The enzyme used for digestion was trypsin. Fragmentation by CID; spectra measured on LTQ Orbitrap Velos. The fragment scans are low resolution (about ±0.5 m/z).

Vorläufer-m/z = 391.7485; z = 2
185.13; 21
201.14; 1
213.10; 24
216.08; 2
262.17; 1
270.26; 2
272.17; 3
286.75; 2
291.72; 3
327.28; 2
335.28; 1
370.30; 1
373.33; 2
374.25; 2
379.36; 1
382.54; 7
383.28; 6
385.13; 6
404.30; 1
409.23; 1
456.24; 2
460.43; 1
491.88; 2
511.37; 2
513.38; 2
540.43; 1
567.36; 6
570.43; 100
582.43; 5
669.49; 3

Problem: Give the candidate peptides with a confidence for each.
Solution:
* IVGGAIPR - 99%

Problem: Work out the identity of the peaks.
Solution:
185.13	a2
213.10	b2
272.17	y2
456.24	y4
511.37	b6
513.38	y5
570.43	y6
669.49	y7

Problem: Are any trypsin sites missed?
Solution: No.

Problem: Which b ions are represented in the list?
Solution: b2 and b6.

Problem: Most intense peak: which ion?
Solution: m/z 570.43 is identified as y6, representing the last 6 residues (GGAIPR), charge 1+.

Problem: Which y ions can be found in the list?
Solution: y2, y4, y5, y6 and y7.